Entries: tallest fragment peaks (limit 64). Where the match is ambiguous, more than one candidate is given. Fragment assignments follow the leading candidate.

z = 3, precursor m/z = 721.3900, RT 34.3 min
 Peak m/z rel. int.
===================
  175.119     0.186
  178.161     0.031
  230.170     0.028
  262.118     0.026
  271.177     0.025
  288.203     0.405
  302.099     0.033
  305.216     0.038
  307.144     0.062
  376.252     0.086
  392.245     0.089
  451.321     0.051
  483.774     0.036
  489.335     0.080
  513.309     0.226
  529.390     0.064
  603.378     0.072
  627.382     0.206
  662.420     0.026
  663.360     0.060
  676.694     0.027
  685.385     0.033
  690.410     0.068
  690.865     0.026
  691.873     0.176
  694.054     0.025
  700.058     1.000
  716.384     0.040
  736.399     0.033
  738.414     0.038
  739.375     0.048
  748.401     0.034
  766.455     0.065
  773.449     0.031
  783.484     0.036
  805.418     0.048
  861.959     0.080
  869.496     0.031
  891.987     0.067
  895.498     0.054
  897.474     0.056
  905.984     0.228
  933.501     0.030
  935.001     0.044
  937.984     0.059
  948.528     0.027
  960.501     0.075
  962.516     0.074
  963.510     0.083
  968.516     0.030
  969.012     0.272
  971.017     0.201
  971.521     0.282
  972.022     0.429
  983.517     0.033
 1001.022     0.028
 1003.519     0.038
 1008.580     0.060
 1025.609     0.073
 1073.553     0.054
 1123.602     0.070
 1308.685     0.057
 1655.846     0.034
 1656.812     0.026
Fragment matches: 700.058 [parent-CH4SO+++], 288.203 [y2], 513.309 [y8++], 627.382 [y5], 175.119 [y1], 392.245 [y6++], 376.252 [b1], 489.335 [b2], 1025.609 [y8], 603.378 [b3], 1123.602 [y9-NH3], 690.410 [b4], 766.455 [y6-NH3], 663.360 [y11++], 1008.580 [y8-NH3], 937.984 [b14++], 1308.685 [y11-NH3], 1073.553 [b8-CH4SO], 895.498 [y7-NH3], 305.216 [cleaved tag], 783.484 [y6], 773.449 [b5-CH4SO], 1656.812 [y14-NH3], 662.420 [a4], 271.177 [y2-NH3]
Peptide: (+304.21)-ALNSM(+15.99)GQDLERPLELR
Probability: 0.99
Monoisotopic mass: 2161.1486 Da | Error: -0.2 ppm | Matched intensity: 51% | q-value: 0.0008 | From protein: Desmoglein-1 (DSG1, Q02413) | Protein's organism: Homo sapiens

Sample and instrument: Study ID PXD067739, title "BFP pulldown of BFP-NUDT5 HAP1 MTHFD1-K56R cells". Species: Homo sapiens. The study looks for proteins that interact with NUDT5 by pulling down BFP-tagged NUDT5 from HAP1 cells carrying the MTHFD1 K56R mutation. Cells were grown in full IMDM, IMDM with dialysed FBS, or dialysed medium with adenosine; a catalytically inactive NUDT5 E112Q variant was also tested, and NUDT5 knockout cells served as control. Samples were in duplicate and multiplexed with TMT. BFP immunoprecipitation, FASP digestion, TMT labelling, pooling, high-pH fractionation into six fractions; nanoLC C18 30 min gradient on Orbitrap Fusion Lumos, DDA with HCD MS2 and a targeted inclusion list. The sample: strain: HAP1; material: cells; genotype: MTHFD1 K56R; extract: BFP pulldown. Digestion protease: trypsin. Note that the data were acquired on Orbitrap Fusion Lumos with HCD fragmentation.